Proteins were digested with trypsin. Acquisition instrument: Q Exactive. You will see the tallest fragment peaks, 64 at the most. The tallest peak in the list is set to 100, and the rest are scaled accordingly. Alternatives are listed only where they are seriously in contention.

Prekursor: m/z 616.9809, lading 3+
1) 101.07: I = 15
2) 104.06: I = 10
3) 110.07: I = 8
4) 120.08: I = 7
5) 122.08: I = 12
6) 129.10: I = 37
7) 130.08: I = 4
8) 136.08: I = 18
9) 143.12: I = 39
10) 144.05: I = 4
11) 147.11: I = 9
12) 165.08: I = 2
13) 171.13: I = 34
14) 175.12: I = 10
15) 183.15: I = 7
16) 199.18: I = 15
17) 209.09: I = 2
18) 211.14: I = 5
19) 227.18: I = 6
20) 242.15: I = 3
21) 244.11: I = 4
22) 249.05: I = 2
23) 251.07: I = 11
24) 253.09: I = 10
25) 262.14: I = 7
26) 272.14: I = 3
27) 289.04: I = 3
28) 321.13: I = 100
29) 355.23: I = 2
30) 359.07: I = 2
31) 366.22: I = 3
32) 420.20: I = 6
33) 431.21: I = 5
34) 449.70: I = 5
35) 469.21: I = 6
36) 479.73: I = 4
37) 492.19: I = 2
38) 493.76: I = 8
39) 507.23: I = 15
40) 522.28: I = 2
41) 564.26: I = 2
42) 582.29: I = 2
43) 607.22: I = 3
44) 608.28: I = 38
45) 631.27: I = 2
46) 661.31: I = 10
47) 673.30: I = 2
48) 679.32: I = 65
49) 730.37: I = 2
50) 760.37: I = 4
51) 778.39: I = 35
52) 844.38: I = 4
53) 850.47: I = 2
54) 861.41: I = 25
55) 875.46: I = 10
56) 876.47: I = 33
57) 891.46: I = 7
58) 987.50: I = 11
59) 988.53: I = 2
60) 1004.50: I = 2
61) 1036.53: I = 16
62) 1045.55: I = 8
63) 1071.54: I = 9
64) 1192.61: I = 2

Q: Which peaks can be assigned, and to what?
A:
mz,ion
175.12,y1 +R
420.20,y3 +MN
507.23,y4 +S
608.28,y5 +T
679.32,y6 +A
778.39,y7 +V
891.46,y8 +L
988.53,y9 +P
1045.55,y10 +G
1192.61,y11 +F
861.41,b8
431.21,b8^2+
479.73,b9^2+ +P
1071.54,b10 +L
272.14,y2-NH3
661.31,y6-H2O
760.37,y7-H2O
844.38,b8-NH3
143.12,a2
183.15,int. PL-CO
211.14,int. PL
120.08,imm F

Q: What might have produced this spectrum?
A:
#1 AVEDKNFGPLVATSMNR [firm]

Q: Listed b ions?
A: b8, b9 and b10.